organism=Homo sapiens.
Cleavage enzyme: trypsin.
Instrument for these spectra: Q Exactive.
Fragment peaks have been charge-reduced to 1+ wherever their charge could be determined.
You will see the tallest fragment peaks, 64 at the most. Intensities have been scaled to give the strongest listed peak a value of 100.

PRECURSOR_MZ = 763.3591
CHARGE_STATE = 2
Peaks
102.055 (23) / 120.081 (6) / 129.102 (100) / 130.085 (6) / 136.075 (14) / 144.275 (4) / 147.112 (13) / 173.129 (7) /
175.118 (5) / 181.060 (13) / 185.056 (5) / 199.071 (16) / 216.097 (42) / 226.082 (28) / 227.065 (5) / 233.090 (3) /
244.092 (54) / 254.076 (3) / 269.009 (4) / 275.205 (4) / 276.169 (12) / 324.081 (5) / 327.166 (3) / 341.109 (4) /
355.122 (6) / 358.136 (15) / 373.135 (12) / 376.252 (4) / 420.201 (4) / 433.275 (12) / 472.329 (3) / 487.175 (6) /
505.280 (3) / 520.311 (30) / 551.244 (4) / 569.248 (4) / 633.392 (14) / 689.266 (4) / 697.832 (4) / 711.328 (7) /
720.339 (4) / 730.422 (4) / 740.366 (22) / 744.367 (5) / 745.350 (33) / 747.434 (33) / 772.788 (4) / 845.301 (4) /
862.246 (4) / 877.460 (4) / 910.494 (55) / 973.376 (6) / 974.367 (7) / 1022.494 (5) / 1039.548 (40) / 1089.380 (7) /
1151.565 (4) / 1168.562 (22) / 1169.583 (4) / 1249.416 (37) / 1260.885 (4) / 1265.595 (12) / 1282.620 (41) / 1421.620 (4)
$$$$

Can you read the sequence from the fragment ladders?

The neutral mass is 1524.704 Da for the 2+ precursor at m/z 763.3591.

For the y series, read from the C-terminus and start from water plus a proton (19.018):
y1 147.112: +128.094 = K
y2 275.205: +128.093 = K
y3 376.252: +101.047 = T
y4 433.275: +57.023 = G
y5 520.311: +87.036 = S
y6 633.392: +113.081 = L/I
y7 747.434: +114.042 = N
y8 910.494: +163.060 = Y
y9 1039.548: +129.054 = E
y11 1282.620: +243.072 = a gap (could be D + Q, or E + N, in either order)
Difference between MH+ and the last y ion: 243.09 = a gap (could be D + Q, or E + N, or G + W, in either order)

Series: b; read from: N-terminus; start: a proton (1.007):
b2 244.092: +243.085 = a gap (could be D + Q, or E + N, or G + W, in either order)
b3 358.136: +114.044 = N
b4 487.175: +129.039 = E

So far the sequence reads <243.085>NEEYNLSGTKK, with masses in place of the unread parts. I and L are not distinguished.

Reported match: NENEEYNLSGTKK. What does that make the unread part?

Gap 243.085 -> NE (243.086)
Peptide mass: 1524.706 Da (calculated).

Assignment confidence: 99%
Fragment matches: 147.112 is y1, 275.205 is y2, 376.252 is y3, 433.275 is y4, 520.311 is y5, 633.392 is y6, 747.434 is y7, 910.494 is y8, 1039.548 is y9, 1168.562 is y10, 1282.620 is y11, 244.092 is b2, 358.136 is b3, 487.175 is b4, 129.102 is y1-18, 130.085 is y1-17, 1151.565 is y10-17, 1265.595 is y11-17, 697.832 is y12-17^2, 226.082 is b2-18, 227.065 is b2-17, 341.109 is b3-17, 216.097 is a2, 355.122 is internal-ENE-18, 373.135 is internal-ENE, 102.055 is imm(E), 136.075 is imm(Y)